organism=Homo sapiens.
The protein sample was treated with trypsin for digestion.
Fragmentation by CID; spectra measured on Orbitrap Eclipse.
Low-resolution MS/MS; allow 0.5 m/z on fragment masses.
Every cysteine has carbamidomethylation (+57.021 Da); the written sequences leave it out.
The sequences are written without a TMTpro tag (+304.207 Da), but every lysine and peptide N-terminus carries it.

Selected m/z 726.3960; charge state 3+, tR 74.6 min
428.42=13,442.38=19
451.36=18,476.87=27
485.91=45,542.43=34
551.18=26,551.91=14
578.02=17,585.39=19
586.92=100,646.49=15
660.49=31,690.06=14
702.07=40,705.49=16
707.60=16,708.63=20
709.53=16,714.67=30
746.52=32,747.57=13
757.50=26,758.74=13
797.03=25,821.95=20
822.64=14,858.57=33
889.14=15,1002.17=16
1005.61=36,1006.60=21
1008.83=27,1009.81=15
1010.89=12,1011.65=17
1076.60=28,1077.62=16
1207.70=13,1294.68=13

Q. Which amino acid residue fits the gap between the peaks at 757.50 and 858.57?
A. A difference of 101.07 is observed; it matches threonine (T), residue mass 101.05.

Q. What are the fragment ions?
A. 585.39 (y5) | 757.50 (y7 +GD) | 858.57 (y8 +T) | 1005.61 (y9 +F) | 1076.60 (y10 +A) | 1207.70 (y11 +M) | 1294.68 (y12 +S) | 746.52 (b4) | 442.38 (b5++ +H) | 485.91 (b6++ +S) | 586.92 (b8++ +MA) | 660.49 (b9++ +F) | 797.03 (b12++ +TGD) | 889.14 (b14++ +AL) | 1002.17 (b16++ +LI) | 707.60 (y13-H2O++) | 821.95 (y15-H2O++) | 578.02 (b8-H2O++) | 702.07 (b10-H2O++) | 747.57 (b4 iso1) | 1006.60 (y9 iso1) | 1077.62 (y10 iso1)

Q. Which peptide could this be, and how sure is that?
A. VLNDHSMAFTGDALLIR
Assignment confidence: 0.99

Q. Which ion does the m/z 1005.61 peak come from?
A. Peak at m/z 1005.61, assigned y9: the last 9 residues (FTGDALLIR), charge 1+.